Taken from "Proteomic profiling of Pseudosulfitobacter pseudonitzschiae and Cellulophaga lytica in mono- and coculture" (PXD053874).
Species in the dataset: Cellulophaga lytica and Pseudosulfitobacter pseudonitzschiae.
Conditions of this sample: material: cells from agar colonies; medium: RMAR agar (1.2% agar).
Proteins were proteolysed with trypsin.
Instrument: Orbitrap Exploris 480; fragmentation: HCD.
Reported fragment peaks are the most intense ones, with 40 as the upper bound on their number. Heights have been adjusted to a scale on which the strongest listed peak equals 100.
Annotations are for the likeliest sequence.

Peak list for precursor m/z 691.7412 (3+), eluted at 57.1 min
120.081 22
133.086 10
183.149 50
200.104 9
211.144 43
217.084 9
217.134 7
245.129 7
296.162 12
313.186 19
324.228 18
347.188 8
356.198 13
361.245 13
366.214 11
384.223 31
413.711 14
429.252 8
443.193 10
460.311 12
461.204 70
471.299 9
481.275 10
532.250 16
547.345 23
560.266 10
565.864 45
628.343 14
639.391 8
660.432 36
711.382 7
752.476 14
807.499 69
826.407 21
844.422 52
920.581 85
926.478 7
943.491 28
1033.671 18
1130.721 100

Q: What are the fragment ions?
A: {"361.245": "y3+", "460.311": "y4+", "547.345": "y5+", "660.432": "y6+", "807.499": "y7+", "920.581": "y8+", "1033.671": "y9+", "1130.721": "y10+", "565.864": "y10++", "200.104": "b2+", "313.186": "b3+", "384.223": "b4+", "481.275": "b5+", "628.343": "b6+", "844.422": "b8+", "943.491": "b9+", "296.162": "b3-NH3+", "366.214": "b4-H2O+", "711.382": "b7-H2O+", "826.407": "b8-H2O+", "183.149": "internal-PI-CO", "211.144": "internal-PI", "217.084": "internal-TD", "217.134": "internal-PF-CO", "245.129": "internal-PF", "324.228": "internal-PII", "429.252": "internal-IAPF", "461.204": "internal-PFTD", "471.299": "internal-PIIF", "120.081": "immonium F"}

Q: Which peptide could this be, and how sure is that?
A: QAIAPFTDVPIIFISVLTK (near certain)